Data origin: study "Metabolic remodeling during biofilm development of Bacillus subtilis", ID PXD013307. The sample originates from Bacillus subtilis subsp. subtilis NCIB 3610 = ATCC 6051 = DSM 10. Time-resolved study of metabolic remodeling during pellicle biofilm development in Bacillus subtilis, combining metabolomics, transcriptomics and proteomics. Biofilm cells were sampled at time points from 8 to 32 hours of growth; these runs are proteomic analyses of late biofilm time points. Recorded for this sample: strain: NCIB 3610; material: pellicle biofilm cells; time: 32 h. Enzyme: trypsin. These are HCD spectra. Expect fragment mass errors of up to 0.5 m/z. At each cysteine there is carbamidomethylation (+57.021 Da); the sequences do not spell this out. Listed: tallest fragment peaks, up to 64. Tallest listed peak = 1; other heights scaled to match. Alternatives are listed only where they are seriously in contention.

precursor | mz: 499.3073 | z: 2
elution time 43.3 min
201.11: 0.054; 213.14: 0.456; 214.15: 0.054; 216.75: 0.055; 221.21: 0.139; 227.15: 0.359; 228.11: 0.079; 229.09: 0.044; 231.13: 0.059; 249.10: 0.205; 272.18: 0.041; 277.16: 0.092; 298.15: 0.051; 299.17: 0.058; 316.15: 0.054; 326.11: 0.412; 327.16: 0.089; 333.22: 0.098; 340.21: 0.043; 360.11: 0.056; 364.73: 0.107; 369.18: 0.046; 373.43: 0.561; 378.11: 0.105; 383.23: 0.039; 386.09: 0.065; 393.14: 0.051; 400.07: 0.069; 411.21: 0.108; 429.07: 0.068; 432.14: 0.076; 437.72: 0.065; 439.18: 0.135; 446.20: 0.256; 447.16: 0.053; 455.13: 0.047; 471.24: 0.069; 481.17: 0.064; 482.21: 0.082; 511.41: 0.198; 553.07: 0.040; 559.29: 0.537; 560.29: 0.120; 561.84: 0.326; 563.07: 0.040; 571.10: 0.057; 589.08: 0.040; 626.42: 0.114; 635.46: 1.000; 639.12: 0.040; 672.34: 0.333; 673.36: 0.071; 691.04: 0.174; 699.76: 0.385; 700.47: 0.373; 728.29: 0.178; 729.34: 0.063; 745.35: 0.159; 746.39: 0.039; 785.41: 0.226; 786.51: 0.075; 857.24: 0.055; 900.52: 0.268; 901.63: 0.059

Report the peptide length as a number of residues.
Number of residues: 9.

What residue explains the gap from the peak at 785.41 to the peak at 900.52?
A residue mass of 115.03, that of aspartate (D), matches the observed gap of 115.11.

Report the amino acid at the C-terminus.
The residue is arginine (R).

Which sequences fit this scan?
PDLIIISAR
Match confidence: firm

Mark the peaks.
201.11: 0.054 unknown; 213.14: 0.456 b(2)+; 214.15: 0.054 unknown; 216.75: 0.055 unknown; 221.21: 0.139 unknown; 227.15: 0.359 unknown; 228.11: 0.079 unknown; 229.09: 0.044 unknown; 231.13: 0.059 unknown; 249.10: 0.205 unknown; 272.18: 0.041 unknown; 277.16: 0.092 unknown; 298.15: 0.051 a(3)+; 299.17: 0.058 unknown; 316.15: 0.054 y(3)-NH3+; 326.11: 0.412 b(3)+; 327.16: 0.089 unknown; 333.22: 0.098 y(3)+; 340.21: 0.043 unknown; 360.11: 0.056 unknown; 364.73: 0.107 unknown; 369.18: 0.046 unknown; 373.43: 0.561 unknown; 378.11: 0.105 unknown; 383.23: 0.039 unknown; 386.09: 0.065 unknown; 393.14: 0.051 unknown; 400.07: 0.069 unknown; 411.21: 0.108 a(4)+; 429.07: 0.068 unknown; 432.14: 0.076 unknown; 437.72: 0.065 unknown; 439.18: 0.135 b(4)+; 446.20: 0.256 y(4)+; 447.16: 0.053 y(4)+ isotope; 455.13: 0.047 unknown; 471.24: 0.069 unknown; 481.17: 0.064 unknown; 482.21: 0.082 unknown; 511.41: 0.198 unknown; 553.07: 0.040 unknown; 559.29: 0.537 y(5)+; 560.29: 0.120 y(5)+ isotope; 561.84: 0.326 unknown; 563.07: 0.040 unknown; 571.10: 0.057 unknown; 589.08: 0.040 unknown; 626.42: 0.114 unknown; 635.46: 1.000 unknown; 639.12: 0.040 unknown; 672.34: 0.333 y(6)+; 673.36: 0.071 y(6)+ isotope; 691.04: 0.174 unknown; 699.76: 0.385 unknown; 700.47: 0.373 unknown; 728.29: 0.178 unknown; 729.34: 0.063 unknown; 745.35: 0.159 unknown; 746.39: 0.039 unknown; 785.41: 0.226 y(7)+; 786.51: 0.075 y(7)+ isotope; 857.24: 0.055 unknown; 900.52: 0.268 y(8)+; 901.63: 0.059 y(8)+ isotope

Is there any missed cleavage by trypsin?
None.

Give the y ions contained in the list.
y3, y4, y5, y6, y7 and y8.

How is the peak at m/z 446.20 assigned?
Peak at m/z 446.20, assigned y(4)+: the last 4 residues (ISAR), charge 1+.

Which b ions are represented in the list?
b2, b3 and b4.